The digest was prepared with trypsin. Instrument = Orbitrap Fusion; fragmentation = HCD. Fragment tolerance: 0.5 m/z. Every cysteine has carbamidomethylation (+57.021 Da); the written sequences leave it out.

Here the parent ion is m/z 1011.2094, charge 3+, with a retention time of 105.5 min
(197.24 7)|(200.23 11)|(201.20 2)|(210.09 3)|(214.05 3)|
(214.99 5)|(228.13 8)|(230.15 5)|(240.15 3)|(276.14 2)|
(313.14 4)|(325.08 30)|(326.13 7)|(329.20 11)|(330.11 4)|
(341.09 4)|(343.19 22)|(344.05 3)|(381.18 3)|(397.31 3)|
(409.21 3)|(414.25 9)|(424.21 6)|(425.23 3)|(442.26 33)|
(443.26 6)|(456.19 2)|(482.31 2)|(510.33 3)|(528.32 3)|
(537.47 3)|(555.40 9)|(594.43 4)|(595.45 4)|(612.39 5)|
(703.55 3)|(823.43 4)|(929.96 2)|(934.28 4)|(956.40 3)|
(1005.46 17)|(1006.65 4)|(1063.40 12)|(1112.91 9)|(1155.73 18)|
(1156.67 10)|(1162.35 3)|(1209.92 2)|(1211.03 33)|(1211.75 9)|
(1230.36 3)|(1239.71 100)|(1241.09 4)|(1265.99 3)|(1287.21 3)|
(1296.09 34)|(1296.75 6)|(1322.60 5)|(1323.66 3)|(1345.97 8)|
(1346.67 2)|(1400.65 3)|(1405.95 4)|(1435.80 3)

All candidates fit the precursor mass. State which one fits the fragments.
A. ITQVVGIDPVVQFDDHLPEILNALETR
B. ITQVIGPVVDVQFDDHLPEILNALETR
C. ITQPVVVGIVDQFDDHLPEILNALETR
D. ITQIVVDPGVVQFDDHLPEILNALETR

B, sequence ITQVIGPVVDVQFDDHLPEILNALETR.

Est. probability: 99%
Marked peaks:
1296.09 → y23(2+)
1211.03 → y21(2+)
442.26 → b4
343.19 → b3
1155.73 → y10
1063.40 → y18(2+)
1156.67 → y10 M+1
1112.91 → y19(2+)
555.40 → b5
414.25 → a4
197.24 → b2-H2O
424.21 → b4-H2O
443.26 → b4 M+1
612.39 → b6
595.45 → b6-NH3
594.43 → b6-H2O
1162.35 → y20(2+)
929.96 → b17-H2O(2+)
276.14 → y2